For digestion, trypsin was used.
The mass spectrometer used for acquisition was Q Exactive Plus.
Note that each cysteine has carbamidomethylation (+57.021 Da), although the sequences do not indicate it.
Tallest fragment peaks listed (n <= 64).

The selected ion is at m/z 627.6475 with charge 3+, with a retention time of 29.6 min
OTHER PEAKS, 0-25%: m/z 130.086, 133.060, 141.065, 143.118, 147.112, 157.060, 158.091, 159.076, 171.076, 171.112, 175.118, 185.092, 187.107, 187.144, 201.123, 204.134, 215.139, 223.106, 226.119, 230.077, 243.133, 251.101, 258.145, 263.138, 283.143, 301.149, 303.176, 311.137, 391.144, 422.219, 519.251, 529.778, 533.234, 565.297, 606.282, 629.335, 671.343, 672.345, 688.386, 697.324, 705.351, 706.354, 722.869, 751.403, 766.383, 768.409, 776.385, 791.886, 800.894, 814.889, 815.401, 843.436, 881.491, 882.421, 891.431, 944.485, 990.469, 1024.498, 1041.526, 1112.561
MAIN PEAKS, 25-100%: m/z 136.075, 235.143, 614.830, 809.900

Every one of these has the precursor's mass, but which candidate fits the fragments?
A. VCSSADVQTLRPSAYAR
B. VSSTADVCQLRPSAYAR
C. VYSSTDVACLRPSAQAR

C - VYSSTDVACLRPSAQAR. Series b and y, matched ions: 2 for A, 3 for B and 11 for C.

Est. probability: 99%
Marked peaks:
175.12 y1
629.34 y6
529.78 y9++
565.30 y10++
614.83 y11++
672.35 y12++
722.87 y13++
766.38 y14++
809.90 y15++
891.43 y16++
263.14 b2
158.09 y1-NH3
768.41 y7-NH3
881.49 y8-NH3
1041.53 y9-NH3
1112.56 y10-NH3
800.89 y15-H2O++
882.42 y16-H2O++
235.14 a2
141.07 internal SA-H2O
143.12 internal VA-CO
159.08 internal SA
171.11 internal VA
185.09 internal PS
223.11 internal YS-CO
251.10 internal YS
391.14 internal SSTD
136.08 Y immonium